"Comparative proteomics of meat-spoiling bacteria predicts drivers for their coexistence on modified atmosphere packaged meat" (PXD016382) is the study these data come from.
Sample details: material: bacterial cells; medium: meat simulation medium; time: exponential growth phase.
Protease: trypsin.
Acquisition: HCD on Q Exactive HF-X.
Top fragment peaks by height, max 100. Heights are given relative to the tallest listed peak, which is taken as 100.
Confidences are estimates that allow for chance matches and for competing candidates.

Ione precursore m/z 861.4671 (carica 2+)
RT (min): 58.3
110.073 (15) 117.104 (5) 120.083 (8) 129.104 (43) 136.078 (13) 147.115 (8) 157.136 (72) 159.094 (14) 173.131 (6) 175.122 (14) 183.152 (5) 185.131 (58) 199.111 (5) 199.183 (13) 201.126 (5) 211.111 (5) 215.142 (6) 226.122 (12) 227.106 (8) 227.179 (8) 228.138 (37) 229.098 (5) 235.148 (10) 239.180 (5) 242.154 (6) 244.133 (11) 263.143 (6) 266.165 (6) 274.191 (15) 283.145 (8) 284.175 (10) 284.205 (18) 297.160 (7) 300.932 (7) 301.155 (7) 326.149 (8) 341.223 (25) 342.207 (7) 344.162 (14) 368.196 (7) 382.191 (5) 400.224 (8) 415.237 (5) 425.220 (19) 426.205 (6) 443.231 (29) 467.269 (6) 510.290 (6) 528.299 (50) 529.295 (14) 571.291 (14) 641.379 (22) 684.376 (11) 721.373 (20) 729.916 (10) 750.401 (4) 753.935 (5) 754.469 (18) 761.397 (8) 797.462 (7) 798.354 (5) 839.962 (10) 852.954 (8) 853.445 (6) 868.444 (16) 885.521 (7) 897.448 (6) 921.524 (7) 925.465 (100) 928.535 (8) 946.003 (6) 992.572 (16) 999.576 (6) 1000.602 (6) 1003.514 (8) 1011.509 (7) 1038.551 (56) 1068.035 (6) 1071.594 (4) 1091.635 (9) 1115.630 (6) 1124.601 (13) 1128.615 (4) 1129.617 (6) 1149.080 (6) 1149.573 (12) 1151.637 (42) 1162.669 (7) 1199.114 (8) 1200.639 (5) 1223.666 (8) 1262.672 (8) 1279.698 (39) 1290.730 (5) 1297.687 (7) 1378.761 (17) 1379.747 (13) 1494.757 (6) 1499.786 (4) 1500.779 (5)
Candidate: [Carbamyl]-GDKVQLIGFGNFEVR (confidence 0.75)
Observed mass: 1720.920 Da
Fragment assignments:
ion	m/z
immonium F	120.083
y1	175.122
y2	274.191
b3-H2O	326.149
VQL internal	341.223
b3	344.162
a4	415.237
b4-H2O	425.220
b4-NH3	426.205
b4	443.231
b5	571.291
b6	684.376
y6	721.373
y13^2	753.935
b7	797.462
precursor-NH3^2	852.954
y7	868.444
y8	925.465
y9	1038.551
y10	1151.637
y11-NH3	1262.672
y11	1279.698
y12	1378.761